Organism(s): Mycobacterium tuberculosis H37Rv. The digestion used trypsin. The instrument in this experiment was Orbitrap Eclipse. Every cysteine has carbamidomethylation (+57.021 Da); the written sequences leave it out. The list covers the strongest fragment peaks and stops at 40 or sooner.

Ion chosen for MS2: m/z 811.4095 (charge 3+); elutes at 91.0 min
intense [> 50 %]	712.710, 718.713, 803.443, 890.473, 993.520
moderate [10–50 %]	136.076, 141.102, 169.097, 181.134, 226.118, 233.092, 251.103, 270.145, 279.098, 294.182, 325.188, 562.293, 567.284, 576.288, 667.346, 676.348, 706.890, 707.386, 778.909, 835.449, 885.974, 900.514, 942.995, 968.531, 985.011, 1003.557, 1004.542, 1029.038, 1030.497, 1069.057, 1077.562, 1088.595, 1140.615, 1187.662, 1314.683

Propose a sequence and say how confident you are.
YDPATNTLEISSHLSPGQQVFK (99%)

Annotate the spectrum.
294.182 y2, 325.188 y5²⁺, 803.443 y7, 890.473 y8, 1003.557 y9, 1140.615 y10, 1314.683 y12, 778.909 y14²⁺, 835.449 y15²⁺, 885.974 y16²⁺, 942.995 y17²⁺, 993.520 y18²⁺, 1029.038 y19²⁺, 1077.562 y20²⁺, 718.713 y20³⁺, 279.098 b2, 985.011 y18-NH3²⁺, 1069.057 y20-NH3²⁺, 251.103 a2, 141.102 internal PA-CO, 169.097 internal PA, 270.145 internal PAT, 136.076 imm. Y